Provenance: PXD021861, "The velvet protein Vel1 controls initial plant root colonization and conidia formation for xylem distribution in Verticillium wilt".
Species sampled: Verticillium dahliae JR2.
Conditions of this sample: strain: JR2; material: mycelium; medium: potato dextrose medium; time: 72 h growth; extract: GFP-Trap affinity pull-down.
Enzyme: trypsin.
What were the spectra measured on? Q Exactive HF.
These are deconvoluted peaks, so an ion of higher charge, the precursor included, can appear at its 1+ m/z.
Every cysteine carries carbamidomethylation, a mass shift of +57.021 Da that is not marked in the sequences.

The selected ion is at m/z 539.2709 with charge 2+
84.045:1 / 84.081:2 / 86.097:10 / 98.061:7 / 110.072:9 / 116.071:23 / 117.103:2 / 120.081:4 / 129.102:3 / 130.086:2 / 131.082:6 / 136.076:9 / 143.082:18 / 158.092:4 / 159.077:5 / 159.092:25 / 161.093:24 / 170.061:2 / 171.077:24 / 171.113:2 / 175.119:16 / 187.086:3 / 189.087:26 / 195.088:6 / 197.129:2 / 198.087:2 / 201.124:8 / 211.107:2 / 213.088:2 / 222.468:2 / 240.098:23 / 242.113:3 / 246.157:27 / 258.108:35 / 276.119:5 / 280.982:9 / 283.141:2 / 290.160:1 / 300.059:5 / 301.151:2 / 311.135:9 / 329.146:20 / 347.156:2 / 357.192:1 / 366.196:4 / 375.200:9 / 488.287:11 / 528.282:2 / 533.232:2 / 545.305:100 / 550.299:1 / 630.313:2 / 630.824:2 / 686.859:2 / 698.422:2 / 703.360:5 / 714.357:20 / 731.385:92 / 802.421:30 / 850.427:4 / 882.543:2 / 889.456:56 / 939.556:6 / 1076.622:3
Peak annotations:
m/z 84.045: imm(E-H2O)
m/z 86.097: imm(L/I)
m/z 131.082: internal SA-CO
m/z 158.092: y1-NH3
m/z 159.077: internal SA
m/z 159.092: imm(W)
m/z 161.093: a2
m/z 171.077: b2-H2O
m/z 171.113: internal GL
m/z 175.119: y1
m/z 189.087: b2
m/z 246.157: y2
m/z 258.108: b3-H2O
m/z 276.119: b3
m/z 329.146: b4-H2O
m/z 347.156: b4
m/z 357.192: y3-H2O
m/z 366.196: y6 2+
m/z 375.200: y3
m/z 488.287: y4
m/z 528.282: y5-NH3
m/z 533.232: b5
m/z 545.305: y5
m/z 714.357: y6-NH3
m/z 731.385: y6
m/z 802.421: y7
m/z 889.456: y8
Peptide: STSAWGLEAR
Estimated probability: 99%
Modifications: none
Monoisotopic mass: 1076.5251 Da
Error: +2.0 ppm
Share of listed intensity explained: 75%
Bonds covered: 8 of 9
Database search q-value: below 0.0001
Protein match: asparagine synthase (glutamine-hydrolyzing) (BJF96_g2587, A0A2J8E0F2)
Protein's organism: Verticillium dahliae
Neutral mass: 1076.527 Da
Residues whose order the peaks leave open: S1-T2